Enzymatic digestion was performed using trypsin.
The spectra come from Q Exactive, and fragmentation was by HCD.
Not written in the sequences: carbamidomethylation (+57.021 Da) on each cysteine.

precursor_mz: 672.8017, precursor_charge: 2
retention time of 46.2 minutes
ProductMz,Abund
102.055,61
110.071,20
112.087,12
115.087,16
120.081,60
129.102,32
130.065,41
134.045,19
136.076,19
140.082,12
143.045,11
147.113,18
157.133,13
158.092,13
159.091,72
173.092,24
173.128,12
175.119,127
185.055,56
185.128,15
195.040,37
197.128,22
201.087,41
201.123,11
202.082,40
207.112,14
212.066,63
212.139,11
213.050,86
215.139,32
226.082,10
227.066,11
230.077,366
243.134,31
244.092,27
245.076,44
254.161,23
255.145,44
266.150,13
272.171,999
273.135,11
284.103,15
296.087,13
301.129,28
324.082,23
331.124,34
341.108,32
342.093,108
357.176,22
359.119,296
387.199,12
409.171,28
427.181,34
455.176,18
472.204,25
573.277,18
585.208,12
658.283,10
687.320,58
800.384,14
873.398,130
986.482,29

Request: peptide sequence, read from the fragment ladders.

The precursor, m/z 672.8017 with charge state 2+, has neutral mass 1343.589 Da.

The y-ion series, read from the C-terminus, with a start of 19.018 (water plus a proton):
y1 175.119: +156.101 = R
y2 272.171: +97.052 = P
y3 387.199: +115.028 = D
y4 573.277: +186.078 = W
y5 687.320: +114.043 = N
y6 873.398: +186.078 = W
y7 986.482: +113.084 = L/I
Remaining mass between the last y ion and MH+: 358.11 = an unread stretch

Stepping through the b ions from the N-terminus, beginning from a proton (1.007):
b2 230.077: +229.070 = tentatively D + N, order unknown
b3 359.119: +129.042 = E
b4 472.204: +113.085 = L/I
b5 658.283: +186.079 = W

What the steps support is <229.070>ELWNWDPR; they leave the rest open. Mass does not tell L from I, so L stands for either.

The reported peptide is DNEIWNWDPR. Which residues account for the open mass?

229.070 = DN (calculated 229.070)
Peptide mass: 1343.589 Da (calculated).

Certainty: 0.99
Ion assignments: 175.119 = y1 +R, 272.171 = y2 +P, 387.199 = y3 +D, 573.277 = y4 +W, 687.320 = y5 +N, 873.398 = y6 +W, 986.482 = y7 +I, 230.077 = b2 +DN, 359.119 = b3 +E, 472.204 = b4 +I, 658.283 = b5 +W, 158.092 = y1-NH3, 254.161 = y2-H2O, 255.145 = y2-NH3, 212.066 = b2-H2O, 213.050 = b2-NH3, 341.108 = b3-H2O, 342.093 = b3-NH3, 455.176 = b4-NH3, 202.082 = a2, 331.124 = a3, 215.139 = int EI-CO, 226.082 = int NE-H2O, 243.134 = int EI, 244.092 = int NE, 273.135 = int WN-CO, 301.129 = int WN, 357.176 = int NEI, 102.055 = immonium E, 112.087 = immonium R-NH3, 159.091 = immonium W